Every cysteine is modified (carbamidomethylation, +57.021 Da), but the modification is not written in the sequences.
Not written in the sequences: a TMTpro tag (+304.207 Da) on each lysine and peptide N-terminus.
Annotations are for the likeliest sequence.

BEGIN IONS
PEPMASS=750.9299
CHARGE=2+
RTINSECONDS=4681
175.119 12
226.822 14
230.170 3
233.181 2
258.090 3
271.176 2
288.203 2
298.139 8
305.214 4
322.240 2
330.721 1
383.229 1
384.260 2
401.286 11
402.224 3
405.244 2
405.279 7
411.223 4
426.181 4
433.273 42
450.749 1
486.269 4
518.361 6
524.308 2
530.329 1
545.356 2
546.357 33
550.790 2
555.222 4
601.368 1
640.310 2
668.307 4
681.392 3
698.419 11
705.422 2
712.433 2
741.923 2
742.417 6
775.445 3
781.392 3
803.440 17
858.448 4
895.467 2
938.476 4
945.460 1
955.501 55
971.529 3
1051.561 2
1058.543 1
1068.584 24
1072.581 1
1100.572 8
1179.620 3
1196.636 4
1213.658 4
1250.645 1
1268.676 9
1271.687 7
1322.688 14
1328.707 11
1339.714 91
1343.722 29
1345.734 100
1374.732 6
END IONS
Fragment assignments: 175.119: y1 | 288.203: y2 | 401.286: y3 | 530.329: y4 | 601.368: y5 | 698.419: y6 | 858.448: y7 | 955.501: y8 | 1068.584: y9 | 433.273: b1 | 546.357: b2 | 803.440: b4 | 971.529: b6 | 1100.572: b7 | 1213.658: b8 | 271.176: y2-NH3 | 384.260: y3-NH3 | 681.392: y6-NH3 | 938.476: y8-NH3 | 1051.561: y9-NH3 | 1196.636: b8-NH3 | 405.279: a1 | 518.361: a2 | 775.445: a4 | 1072.581: a7 | 741.923: prec-H2O²⁺ | 742.417: prec-NH3²⁺ | 258.090: int(PC) | 298.139: int(PAE) | 411.223: int(PAEL) | 426.181: int(PCPA) | 524.308: int(PAELL) | 555.222: int(PCPAE) | 668.307: int(PCPAEL) | 305.214: tag ion
Sequences that fit:
#1 QLPCPAELLR: 99%
PTMs: only the fixed ones
Calculated mass: 1499.8455 Da
Mass error: -0.2 ppm
Matched intensity: 49%
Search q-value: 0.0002
Observed mass: 1499.845 Da

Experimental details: Digestion was done with trypsin. Acquisition was done on Orbitrap Fusion Lumos.